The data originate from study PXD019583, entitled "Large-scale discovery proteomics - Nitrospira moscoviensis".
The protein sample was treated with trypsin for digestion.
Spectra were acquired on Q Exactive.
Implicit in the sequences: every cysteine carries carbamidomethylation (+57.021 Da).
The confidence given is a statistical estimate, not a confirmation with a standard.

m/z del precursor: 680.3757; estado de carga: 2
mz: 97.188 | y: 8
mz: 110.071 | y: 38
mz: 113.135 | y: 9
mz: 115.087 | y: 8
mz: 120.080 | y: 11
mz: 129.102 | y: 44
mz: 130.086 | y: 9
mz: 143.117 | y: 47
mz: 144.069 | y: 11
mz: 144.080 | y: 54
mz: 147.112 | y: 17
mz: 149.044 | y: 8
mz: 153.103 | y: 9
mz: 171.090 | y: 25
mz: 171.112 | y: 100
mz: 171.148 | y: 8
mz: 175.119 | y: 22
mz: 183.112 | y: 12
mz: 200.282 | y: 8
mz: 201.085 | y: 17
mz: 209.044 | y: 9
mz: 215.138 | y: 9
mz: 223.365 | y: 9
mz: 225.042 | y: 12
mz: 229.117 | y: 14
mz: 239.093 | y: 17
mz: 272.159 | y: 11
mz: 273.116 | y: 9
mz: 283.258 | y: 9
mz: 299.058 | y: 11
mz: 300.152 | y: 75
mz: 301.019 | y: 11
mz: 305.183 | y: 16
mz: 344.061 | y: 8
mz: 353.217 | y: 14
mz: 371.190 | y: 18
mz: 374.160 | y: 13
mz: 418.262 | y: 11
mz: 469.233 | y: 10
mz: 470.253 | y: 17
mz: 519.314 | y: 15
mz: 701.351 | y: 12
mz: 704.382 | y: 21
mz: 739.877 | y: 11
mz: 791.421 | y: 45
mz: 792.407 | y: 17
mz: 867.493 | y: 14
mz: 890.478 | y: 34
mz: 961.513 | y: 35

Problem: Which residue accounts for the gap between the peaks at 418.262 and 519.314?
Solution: The gap is 101.052, which matches threonine (T), residue mass 101.048.

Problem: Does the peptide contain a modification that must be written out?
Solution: None to report.

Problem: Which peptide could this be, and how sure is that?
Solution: VAEVAVSGQTLTGK
Confidence: 99%

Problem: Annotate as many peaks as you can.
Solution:
129.102 y1-H2O
130.086 y1-NH3
143.117 a2
147.112 y1
153.103 b2-H2O
171.112 b2
201.085 internal AE
215.138 internal TL
229.117 internal EV
272.159 a3
273.116 internal SGQ
300.152 b3
305.183 y3
371.190 internal AEVA
418.262 y4
470.253 b5
519.314 y5
704.382 y7
791.421 y8
890.478 y9
961.513 y10